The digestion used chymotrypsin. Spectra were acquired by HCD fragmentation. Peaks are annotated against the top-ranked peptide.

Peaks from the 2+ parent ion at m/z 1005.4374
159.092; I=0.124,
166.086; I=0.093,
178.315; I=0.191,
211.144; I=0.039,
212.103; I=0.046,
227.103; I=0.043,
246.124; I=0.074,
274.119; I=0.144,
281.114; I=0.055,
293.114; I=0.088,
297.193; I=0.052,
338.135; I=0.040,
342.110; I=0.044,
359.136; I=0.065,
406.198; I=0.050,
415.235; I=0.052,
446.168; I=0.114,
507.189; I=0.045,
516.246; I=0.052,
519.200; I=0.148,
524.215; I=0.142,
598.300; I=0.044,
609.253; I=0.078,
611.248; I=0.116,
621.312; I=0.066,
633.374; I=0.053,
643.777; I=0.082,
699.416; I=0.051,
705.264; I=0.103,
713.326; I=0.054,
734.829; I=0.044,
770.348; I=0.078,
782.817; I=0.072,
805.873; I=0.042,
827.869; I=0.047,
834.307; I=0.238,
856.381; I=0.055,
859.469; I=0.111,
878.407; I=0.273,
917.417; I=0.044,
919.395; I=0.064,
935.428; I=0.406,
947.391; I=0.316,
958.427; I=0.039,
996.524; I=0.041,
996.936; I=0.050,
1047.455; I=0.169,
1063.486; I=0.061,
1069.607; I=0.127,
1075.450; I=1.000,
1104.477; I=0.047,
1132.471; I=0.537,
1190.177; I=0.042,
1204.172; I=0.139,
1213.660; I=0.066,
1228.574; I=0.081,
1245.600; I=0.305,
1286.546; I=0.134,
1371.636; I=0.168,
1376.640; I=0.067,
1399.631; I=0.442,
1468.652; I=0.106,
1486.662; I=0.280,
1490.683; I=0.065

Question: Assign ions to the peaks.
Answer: 1075.45 (b9), 1132.47 (b10), 1399.63 (b13), 935.43 (y9), 947.39 (b8), 1486.66 (b14), 878.41 (y8), 834.31 (b7), 1047.46 (a9), 1371.64 (a13), 519.20 (b4), 274.12 (int(SW)), 524.22 (y4), 1286.55 (b12), 159.09 (immonium W), 611.25 (y5), 446.17 (int(SWGD)), 1468.65 (b14-H2O), 705.26 (b6), 166.09 (y1), 643.78 (b12 2+), 246.12 (int(SW-CO)), 359.14 (int(WGD)), 919.40 (a8), 1063.49 (y10), 856.38 (b16-H2O 2+), 281.11 (y2), 827.87 (b15-H2O 2+), 1104.48 (a10), 212.10 (int(GPG)), 598.30 (int(PGLSWG)), 734.83 (b14-H2O 2+), 917.42 (y9-H2O), 338.14 (y3)

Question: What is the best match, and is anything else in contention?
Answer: RC[Carbamidomethyl]SDGEELQGPGLSWGDF
Probability: 99%

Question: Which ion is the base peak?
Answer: The peak at m/z 1075.450 is assigned to b9, which represents the first 9 residues (RCSDGEELQ), charge 1+.

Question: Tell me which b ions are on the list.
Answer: b4, b6, b7, b8, b9, b10, b12, b13 and b14.

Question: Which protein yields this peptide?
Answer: Vitelline membrane outer layer protein 1 homolog (VMO1, Q7Z5L0), residues 145 to 162.